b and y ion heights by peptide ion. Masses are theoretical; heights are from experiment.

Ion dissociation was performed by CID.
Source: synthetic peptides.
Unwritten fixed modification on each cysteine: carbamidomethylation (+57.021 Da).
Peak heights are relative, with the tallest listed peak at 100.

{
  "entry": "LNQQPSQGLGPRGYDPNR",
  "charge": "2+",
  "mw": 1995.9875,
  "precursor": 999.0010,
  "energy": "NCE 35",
  "msms": {"1611.787": [100, "b15"],"386.215": [57, "y3"],"1496.760": [4, "b14"],"721.326": [2, "y6"],"821.408": [2, "y15^2"],"1276.676": [2, "b12"],"757.379": [1, "y14^2"],"877.427": [1, "y7"],"966.500": [1, "b9"],"1822.883": [1, "b17"]}
}

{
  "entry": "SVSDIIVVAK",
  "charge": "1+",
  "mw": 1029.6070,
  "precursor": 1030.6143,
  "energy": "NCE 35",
  "msms": {"714.403": [100, "b7"],"416.287": [70, "y4"],"615.335": [70, "b6"],"642.455": [70, "y6"],"813.472": [44, "b8"],"502.251": [41, "b5"],"529.371": [41, "y5"],"884.509": [33, "b9"],"844.514": [30, "y8"],"389.167": [19, "b4"],"317.218": [15, "y3"],"757.482": [15, "y7"]}
}

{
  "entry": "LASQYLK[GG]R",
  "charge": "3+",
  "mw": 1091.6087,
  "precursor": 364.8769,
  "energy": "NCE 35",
  "msms": {"454.751": [100, "y6^2"],"490.270": [75, "y7^2"],"417.257": [29, "y2"],"185.128": [22, "b2"],"563.282": [15, "b5"],"693.404": [10, "y4"],"530.341": [8, "y3"],"347.206": [7, "y4^2"],"175.119": [4, "y1"],"265.674": [4, "y3^2"],"400.219": [4, "b4"],"411.235": [4, "y5^2"],"209.132": [1, "y2^2"]}
}

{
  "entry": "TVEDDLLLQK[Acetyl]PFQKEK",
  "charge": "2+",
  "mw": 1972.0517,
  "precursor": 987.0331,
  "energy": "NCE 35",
  "msms": {"776.430": [100, "y6"],"1187.678": [67, "y9"],"946.536": [58, "y7"],"1300.762": [33, "y10"],"1074.594": [30, "y8"],"886.975": [25, "y14^2"],"764.940": [24, "y12^2"],"1197.636": [24, "b10"],"707.427": [17, "y11^2"],"1413.846": [12, "y11"],"822.454": [11, "y13^2"],"786.388": [10, "b7"],"899.472": [8, "b8"],"404.250": [5, "y3"],"560.220": [5, "b5"],"650.885": [5, "y10^2"],"673.304": [5, "b6"],"1027.531": [5, "b9"],"532.309": [4, "y4"],"537.801": [4, "y8^2"],"679.377": [4, "y5"],"1826.953": [4, "b15"],"913.980": [3, "b15^2"],"1528.873": [3, "y12"],"1569.816": [3, "b13"],"1772.943": [3, "y14"],"445.193": [2, "b4"],"594.343": [2, "y9^2"],"936.509": [2, "y15^2"],"1441.757": [2, "b12"],"1643.900": [2, "y13"]}
}

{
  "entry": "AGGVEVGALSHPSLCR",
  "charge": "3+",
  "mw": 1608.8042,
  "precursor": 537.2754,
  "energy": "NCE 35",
  "msms": {"663.335": [100, "y12^2"],"598.814": [42, "y11^2"],"549.280": [40, "y10^2"],"513.267": [18, "b6"],"741.380": [18, "y14^2"],"712.869": [15, "y13^2"],"485.250": [10, "y8^2"],"285.156": [9, "b4"],"385.192": [8, "y6^2"],"769.891": [8, "y15^2"],"428.708": [7, "y7^2"],"414.198": [6, "b5"],"520.769": [6, "y9^2"],"632.318": [6, "y5"],"186.087": [3, "b3"],"316.663": [2, "y5^2"],"489.754": [2, "b11^2"],"570.288": [2, "b7"],"641.325": [2, "b8"],"754.409": [2, "b9"],"841.441": [2, "b10"]}
}

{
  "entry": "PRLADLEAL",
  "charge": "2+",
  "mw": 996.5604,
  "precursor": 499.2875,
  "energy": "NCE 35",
  "msms": {"433.740": [100, "b8^2"],"795.436": [42, "b7"],"866.473": [29, "b8"],"398.222": [25, "b7^2"],"367.245": [18, "b3"],"553.309": [14, "b5"],"666.393": [13, "b6"],"203.139": [11, "y2"],"254.161": [6, "b2"],"333.700": [5, "b6^2"],"438.282": [5, "b4"],"450.761": [5, "y8^2"],"900.515": [5, "y8"],"445.266": [4, "y4"],"277.158": [2, "b5^2"],"332.182": [2, "y3"],"744.414": [2, "y7"]}
}